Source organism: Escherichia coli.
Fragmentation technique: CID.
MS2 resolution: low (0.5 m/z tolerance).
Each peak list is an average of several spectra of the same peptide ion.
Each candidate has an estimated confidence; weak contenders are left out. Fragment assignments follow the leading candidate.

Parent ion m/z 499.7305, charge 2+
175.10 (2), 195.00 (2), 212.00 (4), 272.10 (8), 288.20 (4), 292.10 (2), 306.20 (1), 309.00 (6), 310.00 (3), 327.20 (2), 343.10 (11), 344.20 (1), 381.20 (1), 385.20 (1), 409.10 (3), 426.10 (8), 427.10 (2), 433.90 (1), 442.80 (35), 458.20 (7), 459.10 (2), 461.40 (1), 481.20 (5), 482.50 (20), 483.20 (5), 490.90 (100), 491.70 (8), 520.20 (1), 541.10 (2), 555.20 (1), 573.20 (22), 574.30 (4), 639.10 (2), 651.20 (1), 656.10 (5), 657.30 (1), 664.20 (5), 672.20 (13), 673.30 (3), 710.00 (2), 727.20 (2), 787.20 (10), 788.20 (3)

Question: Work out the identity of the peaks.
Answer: 490.90 -> prec-18^2 | 442.80 -> y8^2 | 573.20 -> y5 | 672.20 -> y6 | 343.10 -> y3 | 787.20 -> y7 | 426.10 -> b4 | 272.10 -> y2 | 458.20 -> y4 | 309.00 -> b3-18 | 656.10 -> b6 | 574.30 -> y5 13C | 212.00 -> b2 | 673.30 -> y6 13C | 409.10 -> b4-17 | 788.20 -> y7 13C | 541.10 -> b5 | 195.00 -> b2-17 | 427.10 -> b4 13C | 727.20 -> b7 | 459.10 -> y4 13C

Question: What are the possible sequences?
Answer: NPDVDDAPR 99%